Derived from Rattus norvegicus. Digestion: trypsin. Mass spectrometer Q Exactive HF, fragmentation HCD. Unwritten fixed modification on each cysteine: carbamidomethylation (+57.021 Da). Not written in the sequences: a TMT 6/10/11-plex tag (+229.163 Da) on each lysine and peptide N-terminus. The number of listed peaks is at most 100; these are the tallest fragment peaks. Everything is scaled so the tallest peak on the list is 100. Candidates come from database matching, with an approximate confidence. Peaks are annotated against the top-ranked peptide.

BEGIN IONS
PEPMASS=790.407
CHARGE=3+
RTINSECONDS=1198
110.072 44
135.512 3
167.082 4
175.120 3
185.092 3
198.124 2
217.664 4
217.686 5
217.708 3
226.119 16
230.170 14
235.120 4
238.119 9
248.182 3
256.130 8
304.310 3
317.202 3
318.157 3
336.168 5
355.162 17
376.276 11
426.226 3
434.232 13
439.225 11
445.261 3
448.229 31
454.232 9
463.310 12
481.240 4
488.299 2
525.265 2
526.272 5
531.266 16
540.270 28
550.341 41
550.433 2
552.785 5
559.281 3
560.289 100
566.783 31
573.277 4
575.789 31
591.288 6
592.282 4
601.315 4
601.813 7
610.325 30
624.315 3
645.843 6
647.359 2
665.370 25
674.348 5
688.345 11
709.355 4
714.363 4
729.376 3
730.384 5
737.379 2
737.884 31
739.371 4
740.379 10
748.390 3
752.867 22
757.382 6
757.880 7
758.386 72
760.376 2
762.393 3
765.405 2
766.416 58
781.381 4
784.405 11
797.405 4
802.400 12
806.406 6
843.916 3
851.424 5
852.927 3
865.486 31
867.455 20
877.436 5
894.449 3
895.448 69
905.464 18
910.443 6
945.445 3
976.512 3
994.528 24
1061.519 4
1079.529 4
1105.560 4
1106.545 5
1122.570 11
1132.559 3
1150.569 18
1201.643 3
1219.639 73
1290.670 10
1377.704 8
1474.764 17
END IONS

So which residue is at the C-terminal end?
Lysine, i.e. K.

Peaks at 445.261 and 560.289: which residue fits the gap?
The gap is 115.028, which matches aspartate (D), residue mass 115.027.

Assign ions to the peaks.
560.289 is b(3); 1219.639 is y(9); 758.386 is b(5); 895.448 is b(6); 766.416 is y(5); 110.072 is imm. H; 550.341 is y(3); 448.229 is b(6) 2+; 575.789 is b(9) 2+; 566.783 is b(9)-H2O 2+; 737.884 is y(12) 2+; 865.486 is y(6); 610.325 is y(9) 2+; 540.270 is b(8) 2+; 665.370 is y(4); 994.528 is y(7); 752.867 is b(12) 2+; 867.455 is a(6); 1150.569 is b(9); 905.464 is y(15) 2+; 1474.764 is y(12); 355.162 is internal-PQE; 531.266 is b(8)-H2O 2+; 226.119 is internal-PQ; 230.170 is cleaved tag; 802.400 is b(13) 2+; 463.310 is y(2); 1122.570 is a(9); 784.405 is precursor-H2O 3+; 439.225 is b(6)-H2O 2+; 376.276 is y(1); 688.345 is b(11) 2+; 1290.670 is y(10); 740.379 is b(5)-H2O; 238.119 is internal-PSA-H2O; 454.232 is internal-PQEV; 1377.704 is y(11); 256.130 is internal-PSA; 601.813 is y(9)-NH3 2+; 806.406 is y(13) 2+; 910.443 is b(15) 2+; 591.288 is internal-PTHPSA; 645.843 is y(10) 2+; 552.785 is y(8)-H2O 2+; 877.436 is b(6)-H2O; 336.168 is internal-PTH; 601.315 is y(9)-H2O 2+; 235.120 is internal-HP; 797.405 is y(13)-H2O 2+; 1105.560 is y(8)-NH3; 167.082 is internal-PS-H2O; 1061.519 is b(8)-H2O; 481.240 is internal-PSAPQ; 1079.529 is b(8); 445.261 is b(2); 945.445 is b(16)-NH3 2+; 318.157 is internal-PTH-H2O; 317.202 is b(1); 185.092 is internal-PS; 976.512 is y(7)-H2O; 843.916 is b(14)-H2O 2+; 1132.559 is b(9)-H2O; 729.376 is y(12)-NH3 2+; 852.927 is b(14) 2+; 624.315 is b(10) 2+; 647.359 is y(4)-H2O; 198.124 is internal-PQ-CO

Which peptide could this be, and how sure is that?
SQDPTHPSAPQEVTDSSK
P(correct): 99%
Competing matches: n/a

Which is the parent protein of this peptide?
Protein phosphatase 6, regulatory subunit 1 (Ppp6r1, A0ABK0LTU6), residues 778 to 795.

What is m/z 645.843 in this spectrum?
At m/z 645.843 the ion is y(10) 2+, which denotes the last 10 residues (APQEVTDSSK), charge 2+.